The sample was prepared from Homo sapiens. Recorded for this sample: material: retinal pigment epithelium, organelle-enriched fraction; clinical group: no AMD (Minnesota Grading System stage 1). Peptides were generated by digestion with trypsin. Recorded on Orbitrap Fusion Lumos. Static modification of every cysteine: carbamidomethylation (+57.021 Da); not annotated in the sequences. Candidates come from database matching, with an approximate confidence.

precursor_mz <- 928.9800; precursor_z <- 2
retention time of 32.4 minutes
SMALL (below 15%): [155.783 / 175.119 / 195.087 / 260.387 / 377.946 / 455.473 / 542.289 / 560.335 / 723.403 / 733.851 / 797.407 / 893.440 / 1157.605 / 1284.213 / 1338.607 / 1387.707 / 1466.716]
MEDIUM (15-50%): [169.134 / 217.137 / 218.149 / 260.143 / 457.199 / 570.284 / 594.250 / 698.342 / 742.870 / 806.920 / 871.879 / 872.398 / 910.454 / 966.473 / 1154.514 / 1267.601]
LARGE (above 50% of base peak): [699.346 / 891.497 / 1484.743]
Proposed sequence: IMKPTEEHPAYTQIAK
Reliability: 99%
PTMs: none
Formula: C83H133N21O25S
Calculated mass: 1855.9502 Da
Intensity explained: 53%
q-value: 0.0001
Protein: Secretory carrier-associated membrane protein 1 (SCAMP1, O15126)
Position in protein: 63-78
Residues whose order the peaks leave open: I1-M2, T5-E6, E7-H8, P9-A10, T12-I14, A15-K16
Peak identities:
218.15: y2 +AK
560.34: y5 +TQI
723.40: y6 +Y
891.50: y8 +PA
1157.61: y10 +EH
1387.71: y12 +TE
1484.74: y13 +P
742.87: y13^2
806.92: y14^2 +K
966.47: b8
1466.72: y13-H2O
217.14: a2
260.14: internal-MK
594.25: internal-PTEEH